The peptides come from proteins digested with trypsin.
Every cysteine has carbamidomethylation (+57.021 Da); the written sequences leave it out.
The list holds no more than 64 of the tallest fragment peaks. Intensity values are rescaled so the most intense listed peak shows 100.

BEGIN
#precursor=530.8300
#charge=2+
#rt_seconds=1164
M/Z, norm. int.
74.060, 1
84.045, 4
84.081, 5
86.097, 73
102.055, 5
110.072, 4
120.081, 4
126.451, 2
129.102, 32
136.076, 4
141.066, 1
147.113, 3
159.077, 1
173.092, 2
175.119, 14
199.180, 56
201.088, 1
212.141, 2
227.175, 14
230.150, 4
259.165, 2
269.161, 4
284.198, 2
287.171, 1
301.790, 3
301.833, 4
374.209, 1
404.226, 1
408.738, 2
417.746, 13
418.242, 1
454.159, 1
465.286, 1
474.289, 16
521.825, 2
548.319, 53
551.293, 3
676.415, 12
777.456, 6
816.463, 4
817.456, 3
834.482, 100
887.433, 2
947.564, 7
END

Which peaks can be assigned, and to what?
* 175.119 = y1
* 548.319 = y4
* 676.415 = y5
* 777.456 = y6
* 834.482 = y7
* 417.746 = y7++
* 947.564 = y8
* 474.289 = y8++
* 227.175 = b2
* 284.198 = b3
* 816.463 = y7-H2O
* 817.456 = y7-NH3
* 408.738 = y7-H2O++
* 465.286 = y8-H2O++
* 199.180 = a2
* 521.825 = parent-H2O++
* 141.066 = int(GT-H2O)
* 159.077 = int(GT)
* 212.141 = int(TK-H2O)
* 230.150 = int(TK)
* 269.161 = int(GTK-H2O)
* 287.171 = int(GTK)
* 374.209 = int(PYI)
* 74.060 = T immonium
* 84.081 = K-NH3 immonium
* 86.097 = L/I immonium
* 136.076 = Y immonium

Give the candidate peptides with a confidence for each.
IIGTKPYIR
Match probability: 0.99
Other contenders: none

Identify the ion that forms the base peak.
The signal at m/z 834.482 is annotated y7: the last 7 residues (GTKPYIR), charge 1+.

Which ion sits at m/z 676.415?
You are looking at y5 at m/z 676.415, which corresponds to the last 5 residues (KPYIR), charge 1+.